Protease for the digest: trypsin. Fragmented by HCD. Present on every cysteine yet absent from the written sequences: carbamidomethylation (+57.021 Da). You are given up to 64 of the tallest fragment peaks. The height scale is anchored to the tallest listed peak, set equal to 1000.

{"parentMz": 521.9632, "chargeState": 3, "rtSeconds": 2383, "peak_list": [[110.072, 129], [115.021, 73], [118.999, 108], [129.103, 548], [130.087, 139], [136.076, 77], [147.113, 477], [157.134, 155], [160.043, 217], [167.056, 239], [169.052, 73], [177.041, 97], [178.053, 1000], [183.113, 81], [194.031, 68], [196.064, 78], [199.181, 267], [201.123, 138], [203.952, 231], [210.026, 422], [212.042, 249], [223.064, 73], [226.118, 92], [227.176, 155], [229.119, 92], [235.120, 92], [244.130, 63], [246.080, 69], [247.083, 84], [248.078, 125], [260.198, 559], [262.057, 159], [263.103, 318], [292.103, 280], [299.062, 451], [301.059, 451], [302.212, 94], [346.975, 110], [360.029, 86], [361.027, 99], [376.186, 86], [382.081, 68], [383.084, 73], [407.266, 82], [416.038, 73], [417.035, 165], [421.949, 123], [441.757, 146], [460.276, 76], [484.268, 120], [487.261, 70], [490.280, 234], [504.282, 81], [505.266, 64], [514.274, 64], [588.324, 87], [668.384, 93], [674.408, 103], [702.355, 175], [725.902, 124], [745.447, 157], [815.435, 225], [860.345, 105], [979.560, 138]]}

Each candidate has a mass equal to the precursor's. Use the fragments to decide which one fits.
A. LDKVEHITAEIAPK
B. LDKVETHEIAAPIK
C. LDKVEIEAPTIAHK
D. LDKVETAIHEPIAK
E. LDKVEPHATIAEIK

Answer: E
Match counts for b and y ions: 7 for A, 7 for B, 6 for C, 7 for D and 12 for E.

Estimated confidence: almost certain
Assignments: 110.072 imm. H, 129.103 y1-H2O, 130.087 y1-NH3, 147.113 y1, 201.123 a2, 229.119 b2, 260.198 y2, 441.757 y8(2+), 460.276 y4, 484.268 y13(3+), 487.261 b9-H2O(2+), 490.280 y9(2+), 588.324 b11(2+), 668.384 y12(2+), 674.408 y6, 725.902 y13(2+), 745.447 y7, 979.560 y9